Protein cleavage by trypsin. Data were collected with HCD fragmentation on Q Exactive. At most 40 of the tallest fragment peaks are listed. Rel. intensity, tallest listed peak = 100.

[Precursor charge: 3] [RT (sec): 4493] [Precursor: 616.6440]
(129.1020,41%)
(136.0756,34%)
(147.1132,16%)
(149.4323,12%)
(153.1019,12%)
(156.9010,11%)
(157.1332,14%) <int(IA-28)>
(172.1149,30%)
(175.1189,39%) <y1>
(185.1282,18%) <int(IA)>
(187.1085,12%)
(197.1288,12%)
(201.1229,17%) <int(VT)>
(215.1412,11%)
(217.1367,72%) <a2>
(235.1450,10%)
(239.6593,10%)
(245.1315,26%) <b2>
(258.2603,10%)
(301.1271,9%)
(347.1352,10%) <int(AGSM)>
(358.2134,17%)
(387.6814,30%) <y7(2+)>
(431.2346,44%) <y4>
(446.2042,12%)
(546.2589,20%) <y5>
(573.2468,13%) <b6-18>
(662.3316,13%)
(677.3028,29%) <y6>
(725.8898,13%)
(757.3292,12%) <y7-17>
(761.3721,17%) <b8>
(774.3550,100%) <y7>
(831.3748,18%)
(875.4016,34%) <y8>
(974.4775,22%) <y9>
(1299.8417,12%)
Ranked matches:
#1 MIAGSMVALVTPMDAQGR	confident, 99%
Modifications: none
Formula: C77H134N22O24S3
Error: -0.1 ppm
Explained intensity: 62%
Precursor neutral mass: 1846.910 Da
Order not fixed by the main ion series: M1-I2, A3-A8, A15-G17